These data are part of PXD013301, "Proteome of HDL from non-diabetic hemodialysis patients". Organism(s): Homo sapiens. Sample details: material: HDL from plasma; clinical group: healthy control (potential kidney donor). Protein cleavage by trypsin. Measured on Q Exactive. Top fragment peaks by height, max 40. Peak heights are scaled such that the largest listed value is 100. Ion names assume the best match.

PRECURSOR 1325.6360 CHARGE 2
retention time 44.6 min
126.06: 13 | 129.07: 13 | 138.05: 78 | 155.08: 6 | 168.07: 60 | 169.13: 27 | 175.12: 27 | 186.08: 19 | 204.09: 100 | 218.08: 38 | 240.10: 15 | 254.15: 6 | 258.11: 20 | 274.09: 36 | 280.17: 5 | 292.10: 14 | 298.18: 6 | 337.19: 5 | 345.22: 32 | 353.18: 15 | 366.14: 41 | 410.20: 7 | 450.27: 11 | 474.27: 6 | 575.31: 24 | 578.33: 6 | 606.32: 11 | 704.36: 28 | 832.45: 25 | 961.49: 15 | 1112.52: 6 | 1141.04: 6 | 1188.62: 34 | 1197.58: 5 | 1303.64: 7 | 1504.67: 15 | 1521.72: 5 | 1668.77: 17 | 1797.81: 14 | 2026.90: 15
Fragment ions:
m/z 155.08: int GP
m/z 175.12: y1
m/z 240.10: b2-H2O
m/z 254.15: int GPV
m/z 258.11: b2
m/z 280.17: int PVT-H2O
m/z 298.18: int PVT
m/z 345.22: y3
m/z 353.18: b3-H2O
m/z 410.20: b4-H2O
m/z 474.27: y4
m/z 575.31: y5
m/z 606.32: b6-H2O
m/z 704.36: y6
m/z 832.45: y7
m/z 961.49: y8
m/z 1112.52: b10-NH3
m/z 1188.62: y10
m/z 1303.64: y11
m/z 1504.67: y12-NH3
m/z 1521.72: y12
m/z 1668.77: y13
m/z 1797.81: y14
m/z 2026.90: y16
Candidate sequences:
* EQLGPVTQEFW(diox)DNLEKETEGLR	90%
Intensity explained: 43% | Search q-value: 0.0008 | Measured neutral mass: 2649.257 Da